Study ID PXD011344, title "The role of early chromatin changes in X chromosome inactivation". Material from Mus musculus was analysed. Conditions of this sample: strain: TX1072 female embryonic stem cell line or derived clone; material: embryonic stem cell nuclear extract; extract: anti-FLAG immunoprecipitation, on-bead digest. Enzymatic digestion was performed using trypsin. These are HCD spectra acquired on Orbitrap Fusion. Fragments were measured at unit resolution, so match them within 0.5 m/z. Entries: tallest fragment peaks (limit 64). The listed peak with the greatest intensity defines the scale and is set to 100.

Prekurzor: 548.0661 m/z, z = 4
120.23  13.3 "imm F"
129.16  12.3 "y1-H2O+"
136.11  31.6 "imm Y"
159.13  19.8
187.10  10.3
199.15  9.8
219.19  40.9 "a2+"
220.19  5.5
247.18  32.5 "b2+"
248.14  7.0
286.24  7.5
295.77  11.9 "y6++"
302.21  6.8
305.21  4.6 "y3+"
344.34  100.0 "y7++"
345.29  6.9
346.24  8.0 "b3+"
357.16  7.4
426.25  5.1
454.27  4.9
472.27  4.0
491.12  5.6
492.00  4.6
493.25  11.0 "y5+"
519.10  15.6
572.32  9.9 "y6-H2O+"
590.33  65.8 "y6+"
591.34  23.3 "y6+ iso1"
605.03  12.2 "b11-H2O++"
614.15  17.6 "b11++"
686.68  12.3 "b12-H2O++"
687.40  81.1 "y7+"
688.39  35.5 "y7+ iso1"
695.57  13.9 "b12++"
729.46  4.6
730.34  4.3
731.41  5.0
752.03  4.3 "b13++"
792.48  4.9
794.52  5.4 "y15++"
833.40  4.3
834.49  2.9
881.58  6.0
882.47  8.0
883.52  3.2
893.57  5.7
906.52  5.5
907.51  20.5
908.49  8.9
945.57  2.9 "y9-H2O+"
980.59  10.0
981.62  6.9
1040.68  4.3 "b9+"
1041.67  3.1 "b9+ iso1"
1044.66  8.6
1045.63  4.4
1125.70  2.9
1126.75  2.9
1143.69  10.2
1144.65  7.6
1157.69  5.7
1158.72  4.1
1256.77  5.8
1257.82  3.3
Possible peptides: {"FVVKKPELVVSYLPPGMASK": "99%"}
PTMs: none; Error: +1.1 ppm; Share of listed intensity explained: 67%; Bonds covered: 10 of 19; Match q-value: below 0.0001; From protein: General transcription factor II-I (Gtf2i, Q9ESZ8); Taxon: Mus musculus; Order taken from the database: F1-V2, P6-V9, V10-S11, G16-M17, A18-K20